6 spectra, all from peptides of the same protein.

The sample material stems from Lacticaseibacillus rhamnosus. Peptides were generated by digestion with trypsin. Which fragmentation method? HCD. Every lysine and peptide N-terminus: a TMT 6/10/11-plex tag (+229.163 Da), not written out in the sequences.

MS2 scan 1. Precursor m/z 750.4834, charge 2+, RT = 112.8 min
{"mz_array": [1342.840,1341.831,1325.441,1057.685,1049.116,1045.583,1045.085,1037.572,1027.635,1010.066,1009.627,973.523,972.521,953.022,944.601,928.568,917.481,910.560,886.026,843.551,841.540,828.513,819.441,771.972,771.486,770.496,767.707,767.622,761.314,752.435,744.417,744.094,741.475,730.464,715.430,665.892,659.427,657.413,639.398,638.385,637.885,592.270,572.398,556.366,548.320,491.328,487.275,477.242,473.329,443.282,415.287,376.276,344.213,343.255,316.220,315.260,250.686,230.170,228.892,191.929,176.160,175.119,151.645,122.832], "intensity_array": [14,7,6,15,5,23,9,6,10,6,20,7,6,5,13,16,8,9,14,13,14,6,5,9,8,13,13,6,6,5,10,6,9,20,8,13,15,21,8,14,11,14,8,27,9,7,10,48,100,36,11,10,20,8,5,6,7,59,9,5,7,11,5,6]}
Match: NVLTIASVPK (confident)
Assigned peaks: 230.170: whole tag; 316.220: a1; 344.213: b1; 376.276: y1; 415.287: a2; 443.282: b2; 473.329: y2; 556.366: b3; 572.398: y3; 639.398: b4-H2O; 657.413: b4; 659.427: y4; 730.464: y5; 741.475: p-H2O²⁺; 770.496: b5; 841.540: b6; 843.551: y6; 910.560: b7-H2O; 928.568: b7; 944.601: y7; 1009.627: b8-H2O; 1027.635: b8; 1057.685: y8

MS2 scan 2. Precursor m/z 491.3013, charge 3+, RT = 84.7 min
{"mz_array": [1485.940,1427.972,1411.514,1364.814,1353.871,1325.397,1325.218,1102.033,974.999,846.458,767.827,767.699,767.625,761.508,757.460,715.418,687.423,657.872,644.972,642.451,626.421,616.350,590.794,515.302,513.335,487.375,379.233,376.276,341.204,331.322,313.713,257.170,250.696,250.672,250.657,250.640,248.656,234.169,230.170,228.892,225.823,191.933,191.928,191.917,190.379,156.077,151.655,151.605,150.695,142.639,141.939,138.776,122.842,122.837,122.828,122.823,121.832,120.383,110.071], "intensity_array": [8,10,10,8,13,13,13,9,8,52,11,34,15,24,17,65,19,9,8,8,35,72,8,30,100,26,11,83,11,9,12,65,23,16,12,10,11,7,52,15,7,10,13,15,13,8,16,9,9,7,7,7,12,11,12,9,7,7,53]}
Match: IGDTVMLHK (fairly confident)
Assigned peaks: 110.071: imm. H; 230.170: whole tag; 248.656: y2-NH3²⁺; 257.170: y2²⁺; 313.713: y3²⁺; 376.276: y1; 379.233: y4²⁺; 513.335: y2; 515.302: b3; 616.350: b4; 626.421: y3; 687.423: a5; 715.418: b5; 757.460: y4; 846.458: b6

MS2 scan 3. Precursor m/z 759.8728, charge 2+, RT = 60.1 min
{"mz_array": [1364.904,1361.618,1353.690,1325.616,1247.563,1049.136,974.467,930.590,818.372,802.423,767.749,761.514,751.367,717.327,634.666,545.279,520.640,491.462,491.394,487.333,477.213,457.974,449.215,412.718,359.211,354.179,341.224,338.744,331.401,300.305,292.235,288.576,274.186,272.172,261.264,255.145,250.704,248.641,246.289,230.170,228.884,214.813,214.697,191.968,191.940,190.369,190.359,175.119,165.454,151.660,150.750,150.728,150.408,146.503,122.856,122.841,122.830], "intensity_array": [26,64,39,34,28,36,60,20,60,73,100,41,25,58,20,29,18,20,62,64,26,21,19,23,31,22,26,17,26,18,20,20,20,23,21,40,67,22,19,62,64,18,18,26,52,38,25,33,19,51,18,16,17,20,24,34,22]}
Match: EADGDTPFANPR (confident)
Assigned peaks: 175.119: y1; 230.170: whole tag; 255.145: y2-NH3; 272.172: y2; 359.211: b1; 545.279: b3; 717.327: b5; 751.367: p-NH3²⁺; 802.423: y7; 818.372: b6; 974.467: y9; 1247.563: b10

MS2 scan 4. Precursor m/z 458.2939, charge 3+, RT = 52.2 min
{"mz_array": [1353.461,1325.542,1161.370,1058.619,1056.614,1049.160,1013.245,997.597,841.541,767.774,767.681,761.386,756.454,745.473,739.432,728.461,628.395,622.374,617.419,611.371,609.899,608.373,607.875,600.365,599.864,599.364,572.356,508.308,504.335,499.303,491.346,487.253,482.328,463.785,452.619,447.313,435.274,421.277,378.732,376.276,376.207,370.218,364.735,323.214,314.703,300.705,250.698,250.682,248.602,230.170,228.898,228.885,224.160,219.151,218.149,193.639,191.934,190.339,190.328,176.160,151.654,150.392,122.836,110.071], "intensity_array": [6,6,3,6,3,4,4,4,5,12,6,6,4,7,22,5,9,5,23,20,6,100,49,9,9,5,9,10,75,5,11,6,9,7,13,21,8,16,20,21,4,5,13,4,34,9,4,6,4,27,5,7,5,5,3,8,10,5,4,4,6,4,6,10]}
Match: RLEQLGAK (confident)
Assigned peaks: 193.639: b1²⁺; 224.160: y2²⁺; 230.170: whole tag; 314.703: b3²⁺; 370.218: b4-NH3²⁺; 376.276: y1; 378.732: b4²⁺; 435.274: b5²⁺; 447.313: y2; 452.619: p-NH3³⁺; 463.785: b6²⁺; 482.328: b2-NH3; 499.303: b7²⁺; 504.335: y3; 611.371: b3-NH3; 617.419: y4; 628.395: b3; 728.461: a4; 739.432: b4-NH3; 745.473: y5; 756.454: b4; 997.597: b7

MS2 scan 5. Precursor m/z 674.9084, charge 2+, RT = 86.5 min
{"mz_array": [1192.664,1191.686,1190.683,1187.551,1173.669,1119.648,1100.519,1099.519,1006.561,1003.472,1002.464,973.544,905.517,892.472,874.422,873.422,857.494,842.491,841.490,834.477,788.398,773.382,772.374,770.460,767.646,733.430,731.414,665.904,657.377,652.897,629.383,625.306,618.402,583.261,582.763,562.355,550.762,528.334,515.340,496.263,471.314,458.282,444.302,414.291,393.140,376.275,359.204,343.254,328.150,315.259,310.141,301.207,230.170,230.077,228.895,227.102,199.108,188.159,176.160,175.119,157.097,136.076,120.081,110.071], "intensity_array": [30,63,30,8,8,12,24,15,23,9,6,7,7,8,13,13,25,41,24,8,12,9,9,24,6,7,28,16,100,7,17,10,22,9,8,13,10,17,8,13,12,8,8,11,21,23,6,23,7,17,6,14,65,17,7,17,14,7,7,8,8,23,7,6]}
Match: LTATDLEK (confident)
Assigned peaks: 230.170: whole tag; 315.259: a1; 343.254: b1; 376.275: y1; 444.302: b2; 515.340: b3; 618.402: y3; 665.904: p-H2O²⁺; 731.414: b5; 733.430: y4; 834.477: y5; 905.517: y6; 973.544: b7; 1006.561: y7
Likely also present: AIGGEISPETFEHTM[Oxidation]R, 3+, precursor 674.00. Ions: 175.119: y1; 414.291: b2; 471.314: b3; 528.334: b4; 657.377: b5; 770.460: b6; 857.494: b7

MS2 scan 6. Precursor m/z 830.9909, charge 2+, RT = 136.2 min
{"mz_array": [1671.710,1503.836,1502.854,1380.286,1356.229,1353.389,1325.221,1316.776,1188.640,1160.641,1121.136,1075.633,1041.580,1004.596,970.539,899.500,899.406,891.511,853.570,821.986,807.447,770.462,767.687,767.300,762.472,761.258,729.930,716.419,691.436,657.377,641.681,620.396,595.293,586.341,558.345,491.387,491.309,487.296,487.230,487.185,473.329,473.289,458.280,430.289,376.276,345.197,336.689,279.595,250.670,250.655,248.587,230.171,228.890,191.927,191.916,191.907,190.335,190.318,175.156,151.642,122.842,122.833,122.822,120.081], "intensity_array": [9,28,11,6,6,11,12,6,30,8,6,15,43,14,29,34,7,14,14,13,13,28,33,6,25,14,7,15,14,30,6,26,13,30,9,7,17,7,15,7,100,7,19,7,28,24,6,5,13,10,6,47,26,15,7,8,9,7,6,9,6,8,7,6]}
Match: DLQALEAAFPK (confident)
Assigned peaks: 120.081: imm. F; 230.171: whole tag; 345.197: b1; 376.276: y1; 430.289: a2; 458.280: b2; 473.329: y2; 558.345: a3; 586.341: b3; 620.396: y3; 657.377: b4; 691.436: y4; 762.472: y5; 770.462: b5; 821.986: p-H2O²⁺; 891.511: y6; 899.500: b6; 970.539: b7; 1004.596: y7; 1041.580: b8; 1075.633: y8; 1188.640: b9; 1316.776: y10

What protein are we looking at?
DNA ligase (ligA, A0AAC9LWC2).

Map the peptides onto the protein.
DLQALEAAFPK (51-61), NVLTIASVPK (156-165), EADGDTPFANPR (194-205), IGDTVMLHK (375-383), LTATDLEK (480-487), RLEQLGAK (623-630).

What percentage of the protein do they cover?
9%, that is 58 of 674 residues.